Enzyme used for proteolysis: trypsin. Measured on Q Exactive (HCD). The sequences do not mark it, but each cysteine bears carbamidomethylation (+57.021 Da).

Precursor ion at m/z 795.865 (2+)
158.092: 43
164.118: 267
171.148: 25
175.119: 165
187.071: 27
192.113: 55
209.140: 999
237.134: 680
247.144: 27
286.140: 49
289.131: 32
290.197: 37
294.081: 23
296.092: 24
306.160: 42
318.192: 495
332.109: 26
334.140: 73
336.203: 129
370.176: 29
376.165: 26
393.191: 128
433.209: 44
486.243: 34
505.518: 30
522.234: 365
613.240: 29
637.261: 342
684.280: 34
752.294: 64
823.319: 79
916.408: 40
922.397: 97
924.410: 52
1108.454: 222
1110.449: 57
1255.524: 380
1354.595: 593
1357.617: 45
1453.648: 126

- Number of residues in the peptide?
  Number of residues: 14.

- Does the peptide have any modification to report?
  No modification to report.

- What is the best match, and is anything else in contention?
  HVVFGEVADDESMR
Assignment confidence: 0.99
Next best: nothing close

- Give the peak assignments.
  175.119 [y1]; 306.160 [y2]; 393.191 [y3]; 522.234 [y4]; 637.261 [y5]; 752.294 [y6]; 823.319 [y7]; 922.397 [y8]; 1108.454 [y10]; 1255.524 [y11]; 1354.595 [y12]; 1453.648 [y13]; 237.134 [b2]; 336.203 [b3]; 158.092 [y1-NH3]; 289.131 [y2-NH3]; 376.165 [y3-NH3]; 318.192 [b3-H2O]; 209.140 [a2]; 187.071 [internal GE]; 247.144 [internal VF]; 286.140 [internal GEV]; 332.109 [internal DES]; 334.140 [internal FGE]; 433.209 [internal VFGE]

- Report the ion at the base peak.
  The peak at m/z 209.140 belongs to a2, i.e. the first 2 residues (HV), charge 1+, minus CO.

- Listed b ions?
  b2 and b3.

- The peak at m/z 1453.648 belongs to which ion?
  The ion y13 gives the peak at m/z 1453.648; it corresponds to the last 13 residues (VVFGEVADDESMR), charge 1+.